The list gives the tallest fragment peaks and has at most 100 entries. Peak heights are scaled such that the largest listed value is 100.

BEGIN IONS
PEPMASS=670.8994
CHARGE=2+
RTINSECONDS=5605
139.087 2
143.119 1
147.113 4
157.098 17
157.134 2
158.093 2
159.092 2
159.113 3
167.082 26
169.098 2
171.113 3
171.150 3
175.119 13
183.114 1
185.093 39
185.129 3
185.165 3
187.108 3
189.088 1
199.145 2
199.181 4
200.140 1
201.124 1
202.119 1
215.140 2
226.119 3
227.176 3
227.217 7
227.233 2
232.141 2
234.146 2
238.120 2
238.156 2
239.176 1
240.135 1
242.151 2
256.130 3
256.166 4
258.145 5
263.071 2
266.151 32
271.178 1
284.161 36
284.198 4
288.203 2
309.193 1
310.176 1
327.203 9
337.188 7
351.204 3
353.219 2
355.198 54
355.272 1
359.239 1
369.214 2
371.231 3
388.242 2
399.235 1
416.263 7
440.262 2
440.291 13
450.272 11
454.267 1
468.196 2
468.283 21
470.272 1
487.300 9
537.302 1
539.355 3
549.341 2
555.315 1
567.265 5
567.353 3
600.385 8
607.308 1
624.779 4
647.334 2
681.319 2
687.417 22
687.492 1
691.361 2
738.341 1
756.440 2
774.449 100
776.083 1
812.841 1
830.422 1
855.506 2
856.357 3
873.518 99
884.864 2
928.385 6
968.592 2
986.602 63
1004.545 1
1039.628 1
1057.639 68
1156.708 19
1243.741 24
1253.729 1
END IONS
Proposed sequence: PSVALVSSLAGALR, 99%
PTMs: none; Explained intensity: 87%; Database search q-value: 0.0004; Observed mass: 1339.784 Da; Peptide ends: one end was not made by the enzyme
Matched peaks:
- internal VA-CO, 143.119
- a2, 157.098
- internal AL-CO, 157.134
- y1-NH3, 158.093
- internal SV-CO, 159.113
- b2-H2O, 167.082
- internal SV-H2O, 169.098
- internal VA, 171.113
- y1, 175.119
- internal SL-H2O, 183.114
- b2, 185.093
- internal AL, 185.129
- internal SV, 187.108
- internal SL, 201.124
- internal SVA-H2O, 240.135
- internal LAG, 242.151
- a3, 256.166
- internal SVA, 258.145
- b3-H2O, 266.151
- y2-NH3, 271.178
- b3, 284.161
- internal VAL, 284.198
- y2, 288.203
- a4, 327.203
- b4-H2O, 337.188
- b4, 355.198
- y3, 359.239
- internal SVAL, 371.231
- y4-NH3, 399.235
- y4, 416.263
- a5, 440.291
- b5-H2O, 450.272
- b5, 468.283
- y5-NH3, 470.272
- y5, 487.300
- a6, 539.355
- b6-H2O, 549.341
- b6, 567.353
- y6, 600.385
- y7, 687.417
- y8-H2O, 756.440
- y8, 774.449
- y9-H2O, 855.506
- y9, 873.518
- y10-H2O, 968.592
- y10, 986.602
- y11-H2O, 1039.628
- y11, 1057.639
- y12, 1156.708
- y13, 1243.741

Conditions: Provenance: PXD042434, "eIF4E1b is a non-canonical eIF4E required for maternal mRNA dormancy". The analysed material came from Danio rerio. Protein cleavage by trypsin. Fragment ions were generated by HCD.